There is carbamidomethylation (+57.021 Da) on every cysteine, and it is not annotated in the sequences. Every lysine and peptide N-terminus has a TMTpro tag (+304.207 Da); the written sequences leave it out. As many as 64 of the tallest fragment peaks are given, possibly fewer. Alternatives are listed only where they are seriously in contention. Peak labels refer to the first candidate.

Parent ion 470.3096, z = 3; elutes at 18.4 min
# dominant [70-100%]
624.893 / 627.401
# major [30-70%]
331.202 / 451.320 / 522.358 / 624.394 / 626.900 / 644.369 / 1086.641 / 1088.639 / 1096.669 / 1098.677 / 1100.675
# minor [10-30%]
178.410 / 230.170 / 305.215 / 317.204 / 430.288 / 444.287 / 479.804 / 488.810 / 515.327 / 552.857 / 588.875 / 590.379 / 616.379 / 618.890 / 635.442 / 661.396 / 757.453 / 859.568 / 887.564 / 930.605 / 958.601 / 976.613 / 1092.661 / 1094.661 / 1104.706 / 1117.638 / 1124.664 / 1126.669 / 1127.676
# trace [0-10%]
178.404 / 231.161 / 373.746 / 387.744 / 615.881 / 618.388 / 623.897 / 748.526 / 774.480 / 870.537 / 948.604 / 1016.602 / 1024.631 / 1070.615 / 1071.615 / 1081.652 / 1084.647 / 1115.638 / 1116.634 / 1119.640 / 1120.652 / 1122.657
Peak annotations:
- b1++, 231.161
- intact tag, 305.215
- b3++, 331.202
- b4++, 387.744
- b5++, 444.287
- y1, 451.320
- b6++, 479.804
- b2-NH3, 515.327
- y2, 522.358
- y3, 635.442
- b3-NH3, 644.369
- b3, 661.396
- y4, 748.526
- b4-NH3, 757.453
- b4, 774.480
- a5, 859.568
- b5-NH3, 870.537
- b5, 887.564
- a6, 930.605
- y6, 948.604
- b6, 958.601
Assignment: RAEILAK
Estimated probability: 99%
Modified residues: only the fixed ones; Theoretical neutral mass: 1407.9059 Da; Backbone bonds with an ion: 5 of 6; Source protein: Delta-1-pyrroline-5-carboxylate dehydrogenase, mitochondrial (ALDH4A1, P30038); Measured neutral mass: 1407.907 Da; Order not fixed by the main ion series: A2-E3

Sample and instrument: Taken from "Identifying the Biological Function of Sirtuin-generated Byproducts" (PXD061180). Sample origin: Homo sapiens. The proteins were cleaved with trypsin. Instrument used: Orbitrap Fusion Lumos. Fragmentation used: HCD.